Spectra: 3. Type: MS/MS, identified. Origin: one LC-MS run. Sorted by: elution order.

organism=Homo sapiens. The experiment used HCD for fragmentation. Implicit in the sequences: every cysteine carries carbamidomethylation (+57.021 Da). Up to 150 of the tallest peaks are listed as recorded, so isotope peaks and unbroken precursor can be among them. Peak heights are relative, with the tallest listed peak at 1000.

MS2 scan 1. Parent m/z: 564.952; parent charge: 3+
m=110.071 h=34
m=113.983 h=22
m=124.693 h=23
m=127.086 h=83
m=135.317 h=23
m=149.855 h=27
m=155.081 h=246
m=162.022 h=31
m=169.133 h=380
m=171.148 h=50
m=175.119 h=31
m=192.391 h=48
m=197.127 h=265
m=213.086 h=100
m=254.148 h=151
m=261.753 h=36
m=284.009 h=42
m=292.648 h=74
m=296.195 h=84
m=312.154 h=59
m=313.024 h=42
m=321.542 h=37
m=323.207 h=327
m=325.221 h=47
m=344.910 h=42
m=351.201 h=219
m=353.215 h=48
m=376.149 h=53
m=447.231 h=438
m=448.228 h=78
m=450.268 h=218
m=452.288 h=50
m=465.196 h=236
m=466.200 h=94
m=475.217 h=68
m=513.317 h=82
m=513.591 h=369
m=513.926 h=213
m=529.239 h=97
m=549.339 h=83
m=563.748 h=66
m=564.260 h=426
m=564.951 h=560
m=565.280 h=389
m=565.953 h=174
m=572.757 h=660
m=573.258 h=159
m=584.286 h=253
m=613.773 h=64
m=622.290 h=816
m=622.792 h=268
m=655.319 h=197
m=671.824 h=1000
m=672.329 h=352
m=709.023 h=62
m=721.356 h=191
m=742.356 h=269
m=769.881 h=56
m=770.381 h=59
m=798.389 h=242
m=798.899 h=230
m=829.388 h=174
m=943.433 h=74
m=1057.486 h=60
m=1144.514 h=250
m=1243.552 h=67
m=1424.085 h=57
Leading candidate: PGPVVVSNNSSAHGSQR
Reliability: 99%
Close rivals: none close
From protein: Pogo transposable element with ZNF domain (POGZ, Q7Z3K3)
Protein positions: 334-350
Fragment annotation: 110.071 immonium H, 127.086 a2, 155.081 b2, 169.133 int(PV-CO), 175.119 y1, 197.127 int(PV), 254.148 int(GPV), 292.648 y5++, 296.195 int(PVV), 323.207 a4, 351.201 b4, 353.215 int(GPVV), 447.231 y4, 450.268 b5, 513.591 y15+++, 513.926 y15+++ isotope, 529.239 y10++, 549.339 b6, 564.951 parent+++, 565.280 parent+++ isotope, 572.757 y11++, 573.258 y11++ isotope, 584.286 y5, 613.773 y12-NH3++, 622.290 y12++, 622.792 y12++ isotope, 655.319 y6, 671.824 y13++, 672.329 y13++ isotope, 721.356 y14++, 742.356 y7, 769.881 y15++, 770.381 y15++ isotope, 798.389 y16++, 829.388 y8, 943.433 y9, 1057.486 y10, 1144.514 y11

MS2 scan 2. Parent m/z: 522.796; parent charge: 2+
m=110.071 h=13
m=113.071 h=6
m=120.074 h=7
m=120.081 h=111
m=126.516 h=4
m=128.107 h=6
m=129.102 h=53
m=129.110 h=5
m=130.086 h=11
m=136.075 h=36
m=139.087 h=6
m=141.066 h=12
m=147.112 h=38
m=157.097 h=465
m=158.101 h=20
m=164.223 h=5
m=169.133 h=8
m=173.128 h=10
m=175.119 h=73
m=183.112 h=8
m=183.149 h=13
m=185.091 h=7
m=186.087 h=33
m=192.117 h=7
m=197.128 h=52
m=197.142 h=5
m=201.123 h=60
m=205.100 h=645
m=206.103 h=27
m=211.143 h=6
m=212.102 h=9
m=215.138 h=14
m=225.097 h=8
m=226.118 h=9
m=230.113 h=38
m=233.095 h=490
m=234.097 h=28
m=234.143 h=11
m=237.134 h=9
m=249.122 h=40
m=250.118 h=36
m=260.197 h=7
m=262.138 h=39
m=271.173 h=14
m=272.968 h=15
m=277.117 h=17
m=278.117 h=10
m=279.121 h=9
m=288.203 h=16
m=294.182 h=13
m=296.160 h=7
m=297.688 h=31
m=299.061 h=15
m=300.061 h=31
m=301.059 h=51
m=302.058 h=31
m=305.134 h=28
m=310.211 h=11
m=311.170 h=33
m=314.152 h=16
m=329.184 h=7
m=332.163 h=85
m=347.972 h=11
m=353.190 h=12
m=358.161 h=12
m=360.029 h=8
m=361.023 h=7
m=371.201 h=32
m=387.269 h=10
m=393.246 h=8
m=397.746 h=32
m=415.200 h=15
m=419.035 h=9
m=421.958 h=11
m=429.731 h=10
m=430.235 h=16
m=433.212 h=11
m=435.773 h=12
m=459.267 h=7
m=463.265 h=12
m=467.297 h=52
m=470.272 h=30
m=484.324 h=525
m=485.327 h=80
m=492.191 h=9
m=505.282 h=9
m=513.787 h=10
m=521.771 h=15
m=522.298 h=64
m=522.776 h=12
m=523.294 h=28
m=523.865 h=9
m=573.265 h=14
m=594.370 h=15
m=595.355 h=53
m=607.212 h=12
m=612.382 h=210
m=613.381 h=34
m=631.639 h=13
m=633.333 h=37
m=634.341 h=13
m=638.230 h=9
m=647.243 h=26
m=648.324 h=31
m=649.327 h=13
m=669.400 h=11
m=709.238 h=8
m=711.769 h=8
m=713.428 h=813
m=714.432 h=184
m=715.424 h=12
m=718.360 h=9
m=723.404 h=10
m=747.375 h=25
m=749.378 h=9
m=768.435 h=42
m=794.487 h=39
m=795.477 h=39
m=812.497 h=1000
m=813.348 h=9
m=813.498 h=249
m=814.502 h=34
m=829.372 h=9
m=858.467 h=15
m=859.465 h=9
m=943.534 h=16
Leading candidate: TMVTQPVLR
Reliability: 99%
Close rivals: none close
From protein: Pogo transposable element with ZNF domain (POGZ, Q7Z3K3)
Protein positions: 119-127
Fragment annotation: 169.133 int(PV-CO), 173.128 int(VT-CO), 175.119 y1, 183.112 int(VT-H2O), 197.128 int(PV), 201.123 int(VT), 205.100 a2, 206.103 a2 isotope, 212.102 int(TQ-H2O), 226.118 int(QP), 230.113 int(TQ), 233.095 b2, 234.097 b2 isotope, 271.173 y2-NH3, 288.203 y2, 310.211 int(PVL), 311.170 int(VTQ-H2O), 314.152 b3-H2O, 329.184 int(VTQ), 332.163 b3, 387.269 y3, 397.746 y7-H2O++, 415.200 b4-H2O, 433.212 b4, 463.265 y8-H2O++, 467.297 y4-NH3, 484.324 y4, 485.327 y4 isotope, 513.787 parent-H2O++, 595.355 y5-NH3, 612.382 y5, 613.381 y5 isotope, 713.428 y6, 714.432 y6 isotope, 794.487 y7-H2O, 795.477 y7-NH3, 812.497 y7, 813.498 y7 isotope, 814.502 y7 2nd isotope, 943.534 y8

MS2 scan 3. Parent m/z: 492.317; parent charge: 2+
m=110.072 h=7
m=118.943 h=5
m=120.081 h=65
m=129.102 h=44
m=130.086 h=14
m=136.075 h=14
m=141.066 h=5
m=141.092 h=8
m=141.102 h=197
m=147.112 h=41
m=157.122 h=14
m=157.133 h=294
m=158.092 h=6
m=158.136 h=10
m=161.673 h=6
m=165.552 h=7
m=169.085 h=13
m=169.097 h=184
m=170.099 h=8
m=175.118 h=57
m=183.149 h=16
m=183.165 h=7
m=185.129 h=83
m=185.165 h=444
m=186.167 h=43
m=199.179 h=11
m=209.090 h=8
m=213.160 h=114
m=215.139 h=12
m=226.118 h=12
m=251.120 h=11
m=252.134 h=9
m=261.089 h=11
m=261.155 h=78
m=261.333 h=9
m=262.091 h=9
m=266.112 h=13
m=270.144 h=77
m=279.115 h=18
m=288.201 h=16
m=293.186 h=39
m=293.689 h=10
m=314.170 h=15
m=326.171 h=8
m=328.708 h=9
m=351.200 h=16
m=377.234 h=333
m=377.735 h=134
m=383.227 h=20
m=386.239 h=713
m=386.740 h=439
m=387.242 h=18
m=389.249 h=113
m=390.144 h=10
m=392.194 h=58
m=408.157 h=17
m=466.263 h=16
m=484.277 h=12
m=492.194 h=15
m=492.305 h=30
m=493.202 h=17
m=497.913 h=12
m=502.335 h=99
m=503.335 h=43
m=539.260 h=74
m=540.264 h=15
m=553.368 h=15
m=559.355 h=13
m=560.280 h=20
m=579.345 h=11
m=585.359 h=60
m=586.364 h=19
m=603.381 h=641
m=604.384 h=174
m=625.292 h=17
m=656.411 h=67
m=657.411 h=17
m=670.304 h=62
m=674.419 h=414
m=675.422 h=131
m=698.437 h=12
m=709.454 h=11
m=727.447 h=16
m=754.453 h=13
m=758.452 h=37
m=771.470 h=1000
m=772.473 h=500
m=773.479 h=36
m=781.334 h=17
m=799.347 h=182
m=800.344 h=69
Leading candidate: VIPATLTIR
Reliability: 99%
Close rivals: none close
From protein: Pogo transposable element with ZNF domain (POGZ, Q7Z3K3)
Protein positions: 230-238
Fragment annotation: 141.102 int(PA-CO), 158.092 y1-NH3, 169.097 int(PA), 170.099 int(PA) isotope, 175.118 y1, 185.165 a2, 186.167 a2 isotope, 213.160 b2, 215.139 int(TL), 252.134 int(PAT-H2O), 270.144 int(PAT), 288.201 y2, 293.186 y5-H2O++, 293.689 y5-H2O++ isotope, 328.708 y6-H2O++, 377.234 y7-H2O++, 377.735 y7-H2O++ isotope, 383.227 int(IPAT), 386.239 y7++, 386.740 y7++ isotope, 387.242 y7++ 2nd isotope, 389.249 y3, 484.277 int(PATLT), 502.335 y4, 503.335 y4 isotope, 603.381 y5, 604.384 y5 isotope, 656.411 y6-H2O, 657.411 y6-H2O isotope, 674.419 y6, 675.422 y6 isotope, 771.470 y7, 772.473 y7 isotope, 773.479 y7 2nd isotope